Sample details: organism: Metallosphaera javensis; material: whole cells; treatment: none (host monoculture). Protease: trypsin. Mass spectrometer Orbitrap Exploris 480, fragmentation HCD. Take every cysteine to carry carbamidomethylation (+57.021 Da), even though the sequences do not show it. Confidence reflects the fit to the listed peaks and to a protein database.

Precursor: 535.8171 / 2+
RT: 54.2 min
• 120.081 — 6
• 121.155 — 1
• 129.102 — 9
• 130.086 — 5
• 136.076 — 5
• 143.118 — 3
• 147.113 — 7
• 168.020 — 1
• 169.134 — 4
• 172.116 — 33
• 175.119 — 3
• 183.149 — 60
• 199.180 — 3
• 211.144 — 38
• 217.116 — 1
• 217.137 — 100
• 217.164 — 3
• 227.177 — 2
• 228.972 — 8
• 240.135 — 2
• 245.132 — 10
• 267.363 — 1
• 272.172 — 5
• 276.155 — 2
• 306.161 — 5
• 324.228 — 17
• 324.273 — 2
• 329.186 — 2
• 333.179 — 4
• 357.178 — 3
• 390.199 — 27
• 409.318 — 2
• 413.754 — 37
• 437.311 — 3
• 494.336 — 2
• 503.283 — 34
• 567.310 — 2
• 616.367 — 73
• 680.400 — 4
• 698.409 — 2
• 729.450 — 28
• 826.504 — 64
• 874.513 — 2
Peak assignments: 129.102: y1-H2O; 130.086: y1-NH3; 147.113: y1; 183.149: int(IP-CO); 199.180: int(II-CO); 211.144: int(IP); 217.137: a2; 227.177: int(II); 245.132: b2; 276.155: y2; 324.228: int(IPI); 333.179: y3; 357.178: int(LGGE); 390.199: y4; 413.754: y8++; 437.311: int(IPII); 494.336: int(PIILG); 503.283: y5; 616.367: y6; 729.450: y7; 826.504: y8
Rank 1: MIPIILGGEK - confident, 99%
Modifications: none
Elemental formula: C49H87N11O13S
Precursor error: -0.8 ppm
Cleavages seen: 8 of 9
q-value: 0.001
Measured neutral mass: 1069.620 Da
Residues the ladder does not order: M1-I2